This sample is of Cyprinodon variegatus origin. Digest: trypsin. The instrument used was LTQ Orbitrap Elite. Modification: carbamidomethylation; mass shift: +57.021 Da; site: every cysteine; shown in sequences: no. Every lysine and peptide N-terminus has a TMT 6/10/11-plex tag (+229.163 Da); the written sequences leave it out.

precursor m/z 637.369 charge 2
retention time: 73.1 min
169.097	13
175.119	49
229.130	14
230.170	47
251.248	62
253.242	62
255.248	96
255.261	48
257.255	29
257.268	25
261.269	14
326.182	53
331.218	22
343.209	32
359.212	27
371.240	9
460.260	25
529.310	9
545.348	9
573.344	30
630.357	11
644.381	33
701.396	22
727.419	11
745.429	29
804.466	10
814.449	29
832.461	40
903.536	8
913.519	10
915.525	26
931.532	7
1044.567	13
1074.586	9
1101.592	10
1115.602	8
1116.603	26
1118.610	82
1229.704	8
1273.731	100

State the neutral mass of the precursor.
The neutral mass is 1272.723 Da, from (m/z − 1.00728) × 2.

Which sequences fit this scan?
1. ETLATSVPAR (firm)

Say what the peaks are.
internal PA: 169.097
y1: 175.119
y2-NH3: 229.130
intact tag: 230.170
y3-NH3: 326.182
a1: 331.218
y3: 343.209
b1: 359.212
b2: 460.260
y5: 529.310
a3: 545.348
b3: 573.344
y6: 630.357
b4: 644.381
y7: 701.396
b5-H2O: 727.419
b5: 745.429
a6: 804.466
b6-H2O: 814.449
b6: 832.461
a7: 903.536
b7-H2O: 913.519
y9: 915.525
b7: 931.532
precursor: 1273.731

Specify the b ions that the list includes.
b1, b2, b3, b4, b5, b6 and b7.

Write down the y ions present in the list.
y1, y3, y5, y6, y7 and y9.

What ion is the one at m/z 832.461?
m/z: 832.461 | Ion: b6 | Description: the first 6 residues (ETLATS), charge 1+

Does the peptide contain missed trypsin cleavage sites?
Zero.